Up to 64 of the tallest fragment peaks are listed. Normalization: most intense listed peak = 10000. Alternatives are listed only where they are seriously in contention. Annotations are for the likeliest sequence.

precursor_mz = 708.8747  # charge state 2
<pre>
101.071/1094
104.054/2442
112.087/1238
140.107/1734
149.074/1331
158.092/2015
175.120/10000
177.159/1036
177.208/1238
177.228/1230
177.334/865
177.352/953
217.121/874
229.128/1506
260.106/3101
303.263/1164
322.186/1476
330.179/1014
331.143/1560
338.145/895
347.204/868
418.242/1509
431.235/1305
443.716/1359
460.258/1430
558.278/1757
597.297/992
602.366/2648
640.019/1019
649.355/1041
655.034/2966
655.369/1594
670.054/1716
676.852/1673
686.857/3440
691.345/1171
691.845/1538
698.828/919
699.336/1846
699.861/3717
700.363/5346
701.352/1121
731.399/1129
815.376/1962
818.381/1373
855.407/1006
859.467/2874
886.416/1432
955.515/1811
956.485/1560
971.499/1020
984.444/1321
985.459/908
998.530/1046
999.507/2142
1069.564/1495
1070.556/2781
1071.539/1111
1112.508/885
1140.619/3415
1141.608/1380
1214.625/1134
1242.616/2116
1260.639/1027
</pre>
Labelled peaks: 175.120 y1+ +R, 347.204 y3+ +TA, 418.242 y4+ +A, 602.366 y6+ +AI, 731.399 y7+ +E, 859.467 y8+ +Q, 260.106 b2+ +MQ, 331.143 b3+ +A, 558.278 b5+ +AR, 815.376 b7+ +QE, 886.416 b8+ +A, 443.716 b8++, 999.507 b9+ +I, 1070.556 b10+ +A, 1242.616 b12+ +TA, 158.092 y1-NH3+, 229.128 y2-NH3+, 330.179 y3-NH3+, 998.530 y9-NH3+, 1069.564 y10-NH3+, 1140.619 y11-NH3+, 1214.625 a12+, 699.861 precursor-H2O++, 700.363 precursor-NH3++, 101.071 Q immonium, 104.054 M immonium, 112.087 R-NH3 immonium
Peptide candidates:
#1 MQAARQEAIATAR - confident
Elemental formula: C57H101N21O19S; Precursor error: +3.2 ppm; Matched intensity: 56%; Cleavages seen: 9 of 12; Source protein: 2-(3-amino-3-carboxypropyl)histidine synthase subunit 1 (DPH1, Q9BZG8); Position in protein: 268-280; Taxon: Homo sapiens; Observed mass: 1415.735 Da; Order not fixed by the main ion series: M1-Q2, A4-R5, T11-A12

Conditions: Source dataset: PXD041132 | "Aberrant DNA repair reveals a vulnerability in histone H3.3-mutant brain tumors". Organism: Homo sapiens. Experimental condition: strain: U2OS; material: cells (histone gel bands from total extract). For digestion, trypsin was used. Spectra were recorded on Q Exactive HF using HCD fragmentation.